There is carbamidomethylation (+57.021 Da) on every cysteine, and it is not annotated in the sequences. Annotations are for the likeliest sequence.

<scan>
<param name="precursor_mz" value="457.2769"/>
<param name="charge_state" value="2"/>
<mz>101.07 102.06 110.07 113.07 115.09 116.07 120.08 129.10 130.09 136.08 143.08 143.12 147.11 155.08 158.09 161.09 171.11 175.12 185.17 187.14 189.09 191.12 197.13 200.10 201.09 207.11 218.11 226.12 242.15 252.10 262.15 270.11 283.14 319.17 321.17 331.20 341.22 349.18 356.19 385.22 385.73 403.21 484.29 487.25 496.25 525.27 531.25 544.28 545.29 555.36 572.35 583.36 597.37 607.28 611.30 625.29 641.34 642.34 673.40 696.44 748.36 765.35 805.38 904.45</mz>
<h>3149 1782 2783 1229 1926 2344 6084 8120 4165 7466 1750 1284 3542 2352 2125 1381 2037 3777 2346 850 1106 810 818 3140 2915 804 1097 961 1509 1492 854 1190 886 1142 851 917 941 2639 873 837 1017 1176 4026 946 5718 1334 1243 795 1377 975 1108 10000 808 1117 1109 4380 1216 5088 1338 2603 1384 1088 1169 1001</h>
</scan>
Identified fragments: [(218.11, "y_2"), (331.20, "y_3"), (385.22, "b_5"), (484.29, "b_6"), (583.36, "b_7"), (696.44, "b_8"), (200.10, "y_2-H2O"), (201.09, "y_2-NH3"), (555.36, "a_7"), (101.07, "immonium Q")]
Matches: {"KAGGAVVLQA": "90%"}
Modifications: none | Molecular formula: C40H72N12O12 | Calculated monoisotopic mass: 912.5393 Da | Bonds covered: 4 of 9 | Protein match: Large ribosomal subunit protein uL15 (RPL27A, O15883) | Position in protein: 136-145 | Neutral mass: 912.539 Da | Order taken from the database: K1-A5, Q9-A10

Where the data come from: The sample was sourced from Trypanosoma brucei. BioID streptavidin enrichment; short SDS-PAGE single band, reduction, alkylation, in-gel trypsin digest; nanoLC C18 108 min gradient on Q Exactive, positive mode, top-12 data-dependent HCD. Experimental condition: material: cells; time: bloodstream form. The proteins were cleaved with trypsin. Source instrument: Q Exactive. These are deconvoluted peaks, so an ion of higher charge, the precursor included, can appear at its 1+ m/z.